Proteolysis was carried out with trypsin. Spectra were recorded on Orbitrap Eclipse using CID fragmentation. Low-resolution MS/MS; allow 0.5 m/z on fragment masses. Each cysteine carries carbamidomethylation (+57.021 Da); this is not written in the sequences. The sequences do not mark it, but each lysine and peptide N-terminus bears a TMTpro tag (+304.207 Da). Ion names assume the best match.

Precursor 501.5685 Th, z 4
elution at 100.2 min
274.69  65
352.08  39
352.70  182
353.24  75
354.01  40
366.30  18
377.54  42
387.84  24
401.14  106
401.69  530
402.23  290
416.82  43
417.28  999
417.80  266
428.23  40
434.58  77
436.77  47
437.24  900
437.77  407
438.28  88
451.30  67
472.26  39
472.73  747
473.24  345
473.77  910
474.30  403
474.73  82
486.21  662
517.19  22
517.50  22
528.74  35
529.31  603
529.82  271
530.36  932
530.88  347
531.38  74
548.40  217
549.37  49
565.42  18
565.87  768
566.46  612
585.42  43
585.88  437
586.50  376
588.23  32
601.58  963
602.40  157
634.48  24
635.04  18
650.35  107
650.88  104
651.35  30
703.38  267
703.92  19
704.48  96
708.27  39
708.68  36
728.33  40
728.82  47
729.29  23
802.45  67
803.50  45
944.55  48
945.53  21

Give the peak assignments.
451.30 = y1 +K; 548.40 = y2 +P; 417.28 = y4++ +ER; 473.77 = y5++ +L; 565.87 = y7++ +AI; 601.58 = y8++ +A; 708.68 = y10++ +DV; 517.50 = b2 +VL; 703.38 = b4 +AD; 802.45 = b5 +V; 437.24 = b6++ +A; 944.55 = b7 +A; 473.24 = b7++; 529.31 = b8++ +I; 585.88 = b9++ +L; 650.35 = b10++ +E; 352.70 = y3++ or b4++; 530.36 = y6++ or y2-H2O; 549.37 = y2 isotope; 945.53 = b7 isotope

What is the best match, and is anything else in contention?
VLADVAAILERPK (almost certain, 99%)

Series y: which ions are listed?
y1, y2, y4, y5, y7, y8 and y10.

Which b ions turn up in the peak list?
b2, b4, b5, b6, b7, b8, b9 and b10.

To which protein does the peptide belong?
Dihydrolipoamide acetyltransferase component of pyruvate dehydrogenase complex (KY5_4135, A0A291QCG1), residues 455 to 467.